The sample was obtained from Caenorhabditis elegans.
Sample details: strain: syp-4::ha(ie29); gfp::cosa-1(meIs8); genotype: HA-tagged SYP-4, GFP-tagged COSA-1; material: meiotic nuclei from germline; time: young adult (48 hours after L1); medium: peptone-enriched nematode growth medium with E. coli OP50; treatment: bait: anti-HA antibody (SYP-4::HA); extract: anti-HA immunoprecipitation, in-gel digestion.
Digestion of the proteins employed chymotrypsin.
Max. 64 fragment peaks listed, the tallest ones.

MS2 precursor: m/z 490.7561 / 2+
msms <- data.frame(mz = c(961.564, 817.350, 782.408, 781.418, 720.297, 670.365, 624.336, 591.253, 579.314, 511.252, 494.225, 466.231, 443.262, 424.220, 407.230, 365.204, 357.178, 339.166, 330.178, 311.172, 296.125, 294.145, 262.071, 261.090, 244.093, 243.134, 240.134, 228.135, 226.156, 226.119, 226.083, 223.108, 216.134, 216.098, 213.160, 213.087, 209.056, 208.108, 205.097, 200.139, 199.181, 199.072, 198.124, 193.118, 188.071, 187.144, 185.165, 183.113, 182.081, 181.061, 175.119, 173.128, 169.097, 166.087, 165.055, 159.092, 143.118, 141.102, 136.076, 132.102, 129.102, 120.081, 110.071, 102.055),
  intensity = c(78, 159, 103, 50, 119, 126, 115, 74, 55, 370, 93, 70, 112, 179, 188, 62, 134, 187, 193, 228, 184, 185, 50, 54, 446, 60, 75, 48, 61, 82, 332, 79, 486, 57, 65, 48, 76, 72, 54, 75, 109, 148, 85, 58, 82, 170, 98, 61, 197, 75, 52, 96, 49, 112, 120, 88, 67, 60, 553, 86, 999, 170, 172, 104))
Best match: ENLISKNY, probability 0.99
PTMs: none; Formula: C43H69N11O15; Calculated mass: 979.4975 Da; Error: +0.2 ppm; Matched intensity: 38%; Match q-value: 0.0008
Labelled peaks:
m/z 182.081: y1 +Y
m/z 296.125: y2 +N
m/z 424.220: y3 +K
m/z 511.252: y4 +S
m/z 624.336: y5 +I
m/z 244.093: b2 +EN
m/z 357.178: b3 +L
m/z 494.225: y4-NH3
m/z 226.083: b2-H2O
m/z 339.166: b3-H2O
m/z 781.418: b7-H2O
m/z 782.408: b7-NH3
m/z 102.055: a1
m/z 216.098: a2
m/z 330.178: int(SKN)
m/z 443.262: int(ISKN)
m/z 136.076: imm(Y)